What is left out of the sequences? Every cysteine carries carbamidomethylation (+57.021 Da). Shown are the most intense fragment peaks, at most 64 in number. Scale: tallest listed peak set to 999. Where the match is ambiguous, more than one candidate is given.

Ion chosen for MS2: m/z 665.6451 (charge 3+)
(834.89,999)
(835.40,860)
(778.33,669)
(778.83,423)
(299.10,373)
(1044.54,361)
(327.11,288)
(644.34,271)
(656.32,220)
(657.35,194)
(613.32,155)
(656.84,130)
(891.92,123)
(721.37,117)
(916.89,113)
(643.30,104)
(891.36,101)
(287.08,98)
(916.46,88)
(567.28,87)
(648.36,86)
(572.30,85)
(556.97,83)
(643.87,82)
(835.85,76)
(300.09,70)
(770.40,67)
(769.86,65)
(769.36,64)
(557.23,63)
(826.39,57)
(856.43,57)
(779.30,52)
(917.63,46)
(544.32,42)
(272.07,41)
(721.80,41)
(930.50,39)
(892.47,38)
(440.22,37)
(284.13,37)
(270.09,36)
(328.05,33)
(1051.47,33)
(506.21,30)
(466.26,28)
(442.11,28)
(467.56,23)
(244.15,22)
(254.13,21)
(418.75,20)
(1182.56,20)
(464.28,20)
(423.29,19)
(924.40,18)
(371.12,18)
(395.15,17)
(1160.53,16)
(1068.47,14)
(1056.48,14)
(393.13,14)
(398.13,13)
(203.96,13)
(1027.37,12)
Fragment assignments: y2 at 272.07, y4 at 466.26, y5 at 567.28, y5(2+) at 284.13, y12(2+) at 613.32, y14(2+) at 721.37, y15(2+) at 778.33, y16(2+) at 834.89, y16(3+) at 556.97, y17(2+) at 916.89, b2 at 327.11, b3 at 440.22, b6 at 770.40, y2-18 at 254.13, y15-18(2+) at 769.36, b12-18(2+) at 648.36, a2 at 299.10
Call: YYINDTGTGNTLDTGHPR
Estimated confidence: 99%
Could also be: none in contention
Calculated mass: 1993.9130 Da
Error: +0.2 ppm
Intensity explained: 44%
Cleavages seen: 8 of 17
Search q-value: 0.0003

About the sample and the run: This one is from Acidithiobacillus caldus. Proteolysis: trypsin. Spectra were acquired on LTQ Orbitrap Elite. The fragment scans are low resolution (about ±0.5 m/z).